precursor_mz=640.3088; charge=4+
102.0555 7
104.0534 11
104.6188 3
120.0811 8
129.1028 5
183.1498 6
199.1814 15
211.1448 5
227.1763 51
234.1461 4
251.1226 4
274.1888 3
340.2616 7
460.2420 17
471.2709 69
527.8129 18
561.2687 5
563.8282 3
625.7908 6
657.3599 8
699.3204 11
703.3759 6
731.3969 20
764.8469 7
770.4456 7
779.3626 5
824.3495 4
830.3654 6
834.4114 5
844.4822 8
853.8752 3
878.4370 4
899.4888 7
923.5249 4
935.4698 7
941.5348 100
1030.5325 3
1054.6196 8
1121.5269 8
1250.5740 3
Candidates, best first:
* ATLKENLEMMFEGETMANNEKK, highly likely, 90%
Modified residues: none; Theoretical neutral mass: 2557.1862 Da; Precursor mass error: +7.7 ppm; Share of listed intensity explained: 25%; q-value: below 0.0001; Source protein: Rubrerythrin (MMP1136, Q6LY55); Location: 77-98; Precursor neutral mass: 2557.206 Da; Residues whose order the peaks leave open: A1-N6, G13-E14, A17-K22
Peak assignments: 102.0555: immonium E | 104.0534: immonium M | 120.0811: immonium F | 129.1028: y1-H2O | 561.2687: y10^2 | 625.7908: y11^2 | 657.3599: b6 | 699.3204: y12^2 | 703.3759: y6 | 764.8469: y13^2 | 770.4456: b7 | 830.3654: y14^2 | 834.4114: y7 | 899.4888: b8 | 935.4698: y8 | 1030.5325: b9 | 1121.5269: y10 | 1250.5740: y11
Apparently also in the isolation window: LLIPLGTIPESK (2+, m/z 640.90): 227.1763: b2 | 234.1461: y2 | 340.2616: b3 | 460.2420: y4 | 731.3969: y7 | 844.4822: y8 | 941.5348: y9 | 1054.6196: y10

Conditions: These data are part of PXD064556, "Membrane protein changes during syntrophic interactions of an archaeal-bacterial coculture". Organisms in this study: Nitratidesulfovibrio vulgaris str. Hildenborough and Methanococcus maripaludis S2. Conditions of this sample: material: whole cells; medium: CCMA medium, anaerobic, 37 °C; time: stationary phase. The digest was prepared with trypsin. Data were collected with HCD fragmentation on Orbitrap Exploris 480.